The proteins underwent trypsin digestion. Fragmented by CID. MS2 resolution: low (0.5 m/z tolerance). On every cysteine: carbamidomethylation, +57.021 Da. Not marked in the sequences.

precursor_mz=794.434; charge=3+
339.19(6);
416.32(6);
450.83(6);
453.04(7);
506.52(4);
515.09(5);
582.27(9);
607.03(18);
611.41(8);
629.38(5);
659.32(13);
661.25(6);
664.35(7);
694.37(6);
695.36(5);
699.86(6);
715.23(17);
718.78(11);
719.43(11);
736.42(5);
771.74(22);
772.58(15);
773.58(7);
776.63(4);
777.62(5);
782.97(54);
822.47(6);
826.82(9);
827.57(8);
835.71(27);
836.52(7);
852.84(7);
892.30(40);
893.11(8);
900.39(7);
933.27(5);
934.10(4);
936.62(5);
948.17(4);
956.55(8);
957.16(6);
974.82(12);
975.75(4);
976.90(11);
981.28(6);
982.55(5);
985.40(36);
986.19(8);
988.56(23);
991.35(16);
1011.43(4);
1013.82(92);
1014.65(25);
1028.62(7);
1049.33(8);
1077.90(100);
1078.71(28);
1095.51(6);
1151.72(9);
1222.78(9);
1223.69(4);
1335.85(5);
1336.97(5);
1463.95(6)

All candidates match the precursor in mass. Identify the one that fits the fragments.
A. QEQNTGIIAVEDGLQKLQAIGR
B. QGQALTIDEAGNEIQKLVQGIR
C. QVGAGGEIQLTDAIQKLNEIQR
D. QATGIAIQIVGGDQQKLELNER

C, i.e. QVGAGGEIQLTDAIQKLNEIQR.

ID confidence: firm
Fragment annotation: 1077.90 = y20++ | 1013.82 = y18++ | 892.30 = y15++ | 985.40 = y17++ | 835.71 = y14++ | 771.74 = y13++ | 607.03 = y10++ | 715.23 = y12++ | 659.32 = y5+ | 718.78 = y20+++ | 1151.72 = b12-H2O+ | 582.27 = b7-NH3+ | 1049.33 = y19++ | 956.55 = y16++ | 1028.62 = y8+ | 900.39 = y7+ | 664.35 = y11++ | 450.83 = y7++ | 339.19 = b4-NH3+ | 822.47 = b9-H2O+ | 694.37 = b8-H2O+ | 416.32 = y3+